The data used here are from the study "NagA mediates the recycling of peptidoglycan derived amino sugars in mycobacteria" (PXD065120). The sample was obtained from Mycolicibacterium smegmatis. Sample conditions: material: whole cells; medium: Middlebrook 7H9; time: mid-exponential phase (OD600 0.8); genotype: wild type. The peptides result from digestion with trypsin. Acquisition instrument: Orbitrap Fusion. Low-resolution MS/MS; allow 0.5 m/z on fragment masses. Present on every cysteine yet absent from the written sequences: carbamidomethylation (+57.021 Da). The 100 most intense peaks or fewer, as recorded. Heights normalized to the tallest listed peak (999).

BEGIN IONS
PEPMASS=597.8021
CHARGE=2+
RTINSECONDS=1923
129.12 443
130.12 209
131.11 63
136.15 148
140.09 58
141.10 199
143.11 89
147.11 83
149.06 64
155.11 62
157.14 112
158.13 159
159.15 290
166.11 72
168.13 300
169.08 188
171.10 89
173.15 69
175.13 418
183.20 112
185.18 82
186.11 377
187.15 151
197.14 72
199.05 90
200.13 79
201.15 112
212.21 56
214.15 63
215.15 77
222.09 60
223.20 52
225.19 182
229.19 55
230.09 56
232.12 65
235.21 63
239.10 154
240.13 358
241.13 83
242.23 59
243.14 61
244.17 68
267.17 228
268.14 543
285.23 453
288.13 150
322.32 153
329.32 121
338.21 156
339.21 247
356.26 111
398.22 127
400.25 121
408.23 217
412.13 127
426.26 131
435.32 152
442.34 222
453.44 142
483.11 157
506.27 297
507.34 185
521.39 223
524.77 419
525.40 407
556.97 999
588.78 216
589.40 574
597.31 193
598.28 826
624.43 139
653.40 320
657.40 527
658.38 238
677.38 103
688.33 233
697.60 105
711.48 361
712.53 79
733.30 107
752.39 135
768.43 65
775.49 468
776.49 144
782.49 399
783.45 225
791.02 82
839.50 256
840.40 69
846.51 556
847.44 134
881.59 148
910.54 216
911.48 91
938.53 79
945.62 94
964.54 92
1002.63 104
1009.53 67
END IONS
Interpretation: QGVASVM[+15.9949]AIM[+15.9949]R, 99%
Modifications: oxidation on M7 and oxidation on M10
Molecular formula: C48H87N15O16S2
Backbone bonds with an ion: 9 of 10
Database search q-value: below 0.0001
From protein: Choloylglycine hydrolase, putative (MSMEG_5454, A0R3F5)
Residues: 231-241
Residues the ladder does not order: Q1-G2
Labelled peaks: y1 +R 175.13, y2 +M[+15.9949] 322.32, y3 +I 435.32, y4 +A 506.27, y5 +M[+15.9949] 653.40, y6 +V 752.39, y7 +S 839.50, y8 +A 910.54, y9 +V 1009.53, b2 +QG 186.11, b3 +V 285.23, b4 +A 356.26, y1-H2O 157.14, b2-H2O 168.13, b3-H2O 267.17, b3-NH3 268.14, b4-H2O 338.21, b4-NH3 339.21, b5-NH3 426.26, a2 or y1-NH3 158.13, parent-H2O 2+ 588.78, y7 M+1 840.40, y8 M+1 911.48